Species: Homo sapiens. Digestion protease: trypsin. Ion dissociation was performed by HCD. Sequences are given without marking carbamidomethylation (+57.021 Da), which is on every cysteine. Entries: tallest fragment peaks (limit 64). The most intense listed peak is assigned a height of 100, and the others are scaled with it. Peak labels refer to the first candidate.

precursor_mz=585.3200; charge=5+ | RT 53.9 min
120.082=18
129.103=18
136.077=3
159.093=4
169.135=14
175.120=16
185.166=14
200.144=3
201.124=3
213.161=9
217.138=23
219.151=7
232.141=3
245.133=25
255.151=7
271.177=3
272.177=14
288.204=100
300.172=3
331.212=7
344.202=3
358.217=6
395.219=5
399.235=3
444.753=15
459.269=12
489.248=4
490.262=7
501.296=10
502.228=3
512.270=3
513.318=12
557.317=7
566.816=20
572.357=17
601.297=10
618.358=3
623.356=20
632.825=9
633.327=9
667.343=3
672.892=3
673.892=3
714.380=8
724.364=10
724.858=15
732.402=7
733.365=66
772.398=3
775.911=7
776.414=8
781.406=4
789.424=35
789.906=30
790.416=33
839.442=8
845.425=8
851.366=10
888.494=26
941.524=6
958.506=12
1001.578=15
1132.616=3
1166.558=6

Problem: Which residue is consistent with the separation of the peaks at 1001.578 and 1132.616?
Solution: Observed difference: 131.038. Matching residue: methionine (M). Residue mass: 131.040.

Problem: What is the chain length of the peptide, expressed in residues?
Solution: It contains 25 residues.

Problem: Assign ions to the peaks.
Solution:
mz,ion
159.09,imm(W)
175.12,y1
185.17,int IV-CO
213.16,int IV
217.14,int IM-CO
245.13,int IM
271.18,y2-NH3
272.18,a2
288.20,y2
300.17,b2
344.20,int VIM
358.22,int IML
395.22,y7++
399.24,int ELR
444.75,y8++
489.25,b12+++
490.26,y4
501.30,y9++
557.32,b4
566.82,y10++
618.36,y5
623.36,y11++
632.83,b10++
633.33,b10++ 13C
667.34,b11-H2O++
672.89,y12++
724.36,b12-H2O++
724.86,b12-NH3++
732.40,y6
733.37,b12++
772.40,y7-NH3
781.41,b13-NH3++
789.42,y7
789.91,b13++
839.44,b14++
888.49,y8
941.52,b7
1001.58,y9
1132.62,y10

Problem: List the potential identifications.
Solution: WLKELRDHADSNIVIMLVGNKSDLR
Reliability: 99%